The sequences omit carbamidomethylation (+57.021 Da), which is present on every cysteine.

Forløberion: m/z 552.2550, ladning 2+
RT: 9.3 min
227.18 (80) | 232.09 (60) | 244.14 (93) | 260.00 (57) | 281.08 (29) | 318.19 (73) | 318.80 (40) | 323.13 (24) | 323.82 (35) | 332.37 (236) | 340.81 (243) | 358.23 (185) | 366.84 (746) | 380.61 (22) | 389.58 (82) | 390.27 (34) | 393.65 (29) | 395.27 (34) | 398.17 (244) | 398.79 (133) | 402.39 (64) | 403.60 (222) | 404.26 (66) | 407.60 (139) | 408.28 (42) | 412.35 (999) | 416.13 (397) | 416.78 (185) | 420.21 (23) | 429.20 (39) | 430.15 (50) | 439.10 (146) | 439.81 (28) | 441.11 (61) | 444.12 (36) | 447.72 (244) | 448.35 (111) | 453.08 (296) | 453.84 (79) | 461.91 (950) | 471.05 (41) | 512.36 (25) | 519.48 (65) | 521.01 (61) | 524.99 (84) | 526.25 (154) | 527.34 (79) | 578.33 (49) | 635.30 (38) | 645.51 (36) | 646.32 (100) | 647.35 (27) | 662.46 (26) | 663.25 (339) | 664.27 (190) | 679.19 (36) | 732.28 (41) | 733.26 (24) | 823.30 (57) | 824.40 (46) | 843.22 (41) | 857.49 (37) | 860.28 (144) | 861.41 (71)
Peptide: SRPANHCVY (0.99)
Modifications: only the fixed ones; Precursor mass error: -2.1 ppm; Bonds covered: 5 of 8; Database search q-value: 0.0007; Source protein: C4b-binding protein alpha chain (C4BPA, P04003); Location: 381-389; Species: Homo sapiens; Observed mass: 1102.495 Da; Termini: one end was not made by the enzyme
Ion assignments:
* 281.08 = y2
* 441.11 = y3
* 860.28 = y7
* 244.14 = b2
* 526.25 = b5
* 663.25 = b6
* 332.37 = b6 2+
* 823.30 = b7
* 461.91 = b8 2+
* 227.18 = b2-NH3
* 323.13 = b3-H2O
* 646.32 = b6-NH3
* 635.30 = a6
* 412.35 = b7 2+ or b4
* 647.35 = b6-NH3 iso1
* 664.27 = b6 iso1
* 861.41 = y7 iso1

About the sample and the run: The sample is from Homo sapiens. Recorded for this sample: material: plasma; extract: pull-down eluate, SDS-PAGE gel band, trypsin and chymotrypsin in-gel digest; fraction: gel spot 64. Enzyme: trypsin. MS instrument: LTQ Orbitrap | fragmentation: CID. Fragment m/z values are accurate only to about 0.5.